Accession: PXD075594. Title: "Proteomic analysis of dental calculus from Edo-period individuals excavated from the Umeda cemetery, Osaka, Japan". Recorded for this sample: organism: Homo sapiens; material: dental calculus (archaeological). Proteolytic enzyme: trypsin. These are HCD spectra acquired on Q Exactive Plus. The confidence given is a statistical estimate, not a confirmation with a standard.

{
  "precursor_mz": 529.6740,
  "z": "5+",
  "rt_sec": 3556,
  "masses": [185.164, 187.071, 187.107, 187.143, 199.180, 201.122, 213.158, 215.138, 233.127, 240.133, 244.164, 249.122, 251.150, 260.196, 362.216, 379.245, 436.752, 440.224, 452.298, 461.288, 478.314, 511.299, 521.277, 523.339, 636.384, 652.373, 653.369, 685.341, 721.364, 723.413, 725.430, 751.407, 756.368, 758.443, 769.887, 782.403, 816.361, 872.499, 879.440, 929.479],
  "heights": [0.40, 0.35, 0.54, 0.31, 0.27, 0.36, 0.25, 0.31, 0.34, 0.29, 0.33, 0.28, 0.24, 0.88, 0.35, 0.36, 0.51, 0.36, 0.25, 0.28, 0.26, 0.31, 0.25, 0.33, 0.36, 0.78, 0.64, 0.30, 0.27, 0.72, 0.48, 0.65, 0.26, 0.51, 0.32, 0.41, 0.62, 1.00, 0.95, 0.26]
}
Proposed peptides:
  KLHVFAGSEHPYAAQ(+0.98)KPETYEIK | 85%
Mods: deamidation on Q15 | Mass error: +0.1 ppm | Bonds covered: 7 of 22 | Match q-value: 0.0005 | Order taken from the database: K1-H3, F5-H10, Y12-K16, E18-E21, I22-K23
Fragment ions: 260.196 (y2); 362.216 (b3-NH3); 379.245 (b3); 440.224 (y7(2+)); 461.288 (b4-NH3); 478.314 (b4); 721.364 (y12(2+)); 769.887 (y13(2+)); 782.403 (y6); 879.440 (y7)